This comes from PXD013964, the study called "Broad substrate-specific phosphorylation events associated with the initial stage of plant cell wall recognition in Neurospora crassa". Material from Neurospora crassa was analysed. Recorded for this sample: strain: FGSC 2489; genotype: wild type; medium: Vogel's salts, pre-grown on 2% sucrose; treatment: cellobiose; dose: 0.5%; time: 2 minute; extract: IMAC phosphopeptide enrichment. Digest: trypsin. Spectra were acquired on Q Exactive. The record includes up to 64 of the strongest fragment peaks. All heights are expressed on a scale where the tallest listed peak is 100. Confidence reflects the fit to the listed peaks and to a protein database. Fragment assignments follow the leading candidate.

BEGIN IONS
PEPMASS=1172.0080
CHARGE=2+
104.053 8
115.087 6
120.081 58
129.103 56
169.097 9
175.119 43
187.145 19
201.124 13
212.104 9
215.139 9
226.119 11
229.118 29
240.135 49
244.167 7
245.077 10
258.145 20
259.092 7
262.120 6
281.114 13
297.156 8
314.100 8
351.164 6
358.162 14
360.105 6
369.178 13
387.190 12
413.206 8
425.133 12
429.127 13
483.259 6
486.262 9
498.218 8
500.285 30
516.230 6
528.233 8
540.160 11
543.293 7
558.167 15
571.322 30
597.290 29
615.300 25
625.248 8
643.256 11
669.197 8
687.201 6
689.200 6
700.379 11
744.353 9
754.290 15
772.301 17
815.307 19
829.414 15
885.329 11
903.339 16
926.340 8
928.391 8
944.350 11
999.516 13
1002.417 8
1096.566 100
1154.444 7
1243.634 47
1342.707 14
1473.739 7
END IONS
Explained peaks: [(175.119, "y1 +R"), (500.285, "y4 +PLD"), (571.322, "y5 +A"), (829.414, "y7 +EE"), (999.516, "y9 +GI"), (1096.566, "y10 +P"), (1243.634, "y11 +F"), (1342.707, "y12 +V"), (1473.739, "y13 +M"), (215.139, "b2 +TI"), (483.259, "y4-NH3"), (413.206, "b4-H3PO4"), (528.233, "b5-H3PO4"), (643.256, "b6-H3PO4"), (772.301, "b7-H3PO4"), (903.339, "b8-H3PO4"), (1002.417, "b9-H3PO4"), (187.145, "a2"), (169.097, "internal AP"), (201.124, "internal LD-CO"), (229.118, "internal LD"), (245.077, "internal ED"), (259.092, "internal EE"), (360.105, "internal EDD"), (597.290, "internal PGIEEA"), (104.053, "imm. M"), (120.081, "imm. F")]
Top hit: TIS[Phospho]EDDEMVFPGIEEAPLDR (moderate, 80%); else T[Phospho]ISEDDEMVFPGIEEAPLDR (very low, 20%)
The fragments leave the site open.
Source protein: Orotidine 5'-phosphate decarboxylase (pyr-4, P05035) | Position in protein: 231-250